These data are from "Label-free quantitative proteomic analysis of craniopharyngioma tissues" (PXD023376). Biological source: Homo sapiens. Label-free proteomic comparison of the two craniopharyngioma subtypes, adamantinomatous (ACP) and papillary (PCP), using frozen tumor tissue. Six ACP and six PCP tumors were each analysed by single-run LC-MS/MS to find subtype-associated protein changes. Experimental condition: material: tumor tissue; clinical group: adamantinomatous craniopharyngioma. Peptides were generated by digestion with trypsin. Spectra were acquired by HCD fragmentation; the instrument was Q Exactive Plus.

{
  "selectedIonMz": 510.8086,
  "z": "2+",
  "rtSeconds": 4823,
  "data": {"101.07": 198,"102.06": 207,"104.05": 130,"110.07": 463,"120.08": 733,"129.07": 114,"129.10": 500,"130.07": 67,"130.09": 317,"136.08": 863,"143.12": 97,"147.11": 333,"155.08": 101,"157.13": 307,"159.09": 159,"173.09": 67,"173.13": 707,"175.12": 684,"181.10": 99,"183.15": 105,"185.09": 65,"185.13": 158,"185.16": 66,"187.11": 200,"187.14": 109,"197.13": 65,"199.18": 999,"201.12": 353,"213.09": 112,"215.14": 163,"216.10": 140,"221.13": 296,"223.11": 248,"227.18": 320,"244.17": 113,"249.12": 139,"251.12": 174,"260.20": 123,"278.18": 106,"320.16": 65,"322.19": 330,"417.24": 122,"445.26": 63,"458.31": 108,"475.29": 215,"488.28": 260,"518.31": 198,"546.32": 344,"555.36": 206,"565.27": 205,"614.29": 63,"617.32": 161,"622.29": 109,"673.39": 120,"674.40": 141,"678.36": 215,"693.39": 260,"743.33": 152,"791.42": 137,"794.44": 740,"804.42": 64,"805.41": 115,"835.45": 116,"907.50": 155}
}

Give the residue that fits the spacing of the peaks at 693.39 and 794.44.
Between the peaks lies a gap of 101.05, matching threonine (T), for which the residue mass is 101.05.

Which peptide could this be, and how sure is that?
LLTFASQLK - 0.99

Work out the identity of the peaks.
101.07 (imm(Q)), 120.08 (imm(F)), 129.10 (y1-H2O), 130.09 (y1-NH3), 147.11 (y1), 199.18 (a2), 227.18 (b2), 260.20 (y2), 320.16 (int(TFA)), 445.26 (y8-H2O++), 475.29 (b4), 546.32 (b5), 693.39 (y6), 794.44 (y7)

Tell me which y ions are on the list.
y1, y2, y6 and y7.

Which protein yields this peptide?
Solute carrier family 12 member 6 (SLC12A6, Q9UHW9), residues 776 to 784 (shared; other genes: 1).

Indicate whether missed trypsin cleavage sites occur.
None.

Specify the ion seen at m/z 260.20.
That peak, m/z 260.20, is y2: the last 2 residues (LK), charge 1+.